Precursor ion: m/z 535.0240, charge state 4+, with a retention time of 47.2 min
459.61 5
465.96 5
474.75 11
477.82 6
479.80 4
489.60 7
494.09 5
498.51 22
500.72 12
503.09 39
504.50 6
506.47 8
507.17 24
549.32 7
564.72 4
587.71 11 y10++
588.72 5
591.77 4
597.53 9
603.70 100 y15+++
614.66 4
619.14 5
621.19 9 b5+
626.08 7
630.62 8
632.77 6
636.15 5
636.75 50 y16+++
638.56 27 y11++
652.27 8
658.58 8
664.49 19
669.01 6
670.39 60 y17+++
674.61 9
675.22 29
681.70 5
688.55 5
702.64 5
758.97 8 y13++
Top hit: [Acetyl]-STVYKLKTSERAPKNEDE (very high)
Modifications: acetylation on the N-terminus
Intensity explained: 46%
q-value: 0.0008
Source protein: Ribosome biogenesis protein brx1 (brx1, Q9HGL6)
Residues: 2-19
Species: Schizosaccharomyces pombe
Observed mass: 2136.067 Da
Order not shown by the fragments: Y4-K5, L6-K7, S9-E18

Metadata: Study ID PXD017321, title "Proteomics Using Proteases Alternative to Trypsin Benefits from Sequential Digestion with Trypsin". Sample origin: Schizosaccharomyces pombe OY26. The spectra come from LTQ Orbitrap Elite, and fragmentation was by CID. Fragments were measured at unit resolution, so match them within 0.5 m/z.